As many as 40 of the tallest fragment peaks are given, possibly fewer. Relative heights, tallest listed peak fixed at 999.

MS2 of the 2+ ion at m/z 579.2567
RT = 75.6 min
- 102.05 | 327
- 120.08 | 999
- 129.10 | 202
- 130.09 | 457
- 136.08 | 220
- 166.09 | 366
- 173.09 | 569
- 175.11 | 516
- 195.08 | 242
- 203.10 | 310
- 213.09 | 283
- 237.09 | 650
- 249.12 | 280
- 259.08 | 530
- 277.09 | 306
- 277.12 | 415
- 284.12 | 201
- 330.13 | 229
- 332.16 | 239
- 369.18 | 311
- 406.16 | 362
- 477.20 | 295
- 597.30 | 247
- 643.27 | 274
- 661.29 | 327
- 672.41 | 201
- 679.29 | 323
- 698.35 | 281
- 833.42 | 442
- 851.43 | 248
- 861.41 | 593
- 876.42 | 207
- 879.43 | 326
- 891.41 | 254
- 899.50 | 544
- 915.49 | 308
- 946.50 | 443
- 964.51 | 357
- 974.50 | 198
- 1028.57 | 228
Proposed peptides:
1) TTFEEALEM[Oxidation]A, probability 90%
Chemical formula: C49H76N10O20S | Error: +2.6 ppm | Backbone bonds with an ion: 3 of 9 | Protein match: Pantothenate kinase 2, mitochondrial (PANK2, Q9BZ23) | Residues: 429-438 | Protein's organism: Homo sapiens | Precursor neutral mass: 1156.499 Da
Explained peaks:
m/z 102.05: immonium E
m/z 120.08: immonium F
m/z 173.09: y2-CH4SO
m/z 175.11: a2
m/z 203.10: b2
m/z 237.09: y2
m/z 330.13: int. EEA
m/z 332.16: b3-H2O
m/z 406.16: int. FEE
m/z 477.20: int. FEEA
m/z 661.29: b6-H2O
m/z 679.29: b6
m/z 891.41: y8-CH4SO

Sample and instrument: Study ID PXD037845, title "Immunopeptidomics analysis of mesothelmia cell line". Sample species: Homo sapiens. The workflow contained no protease digestion step. Acquired on Orbitrap Fusion.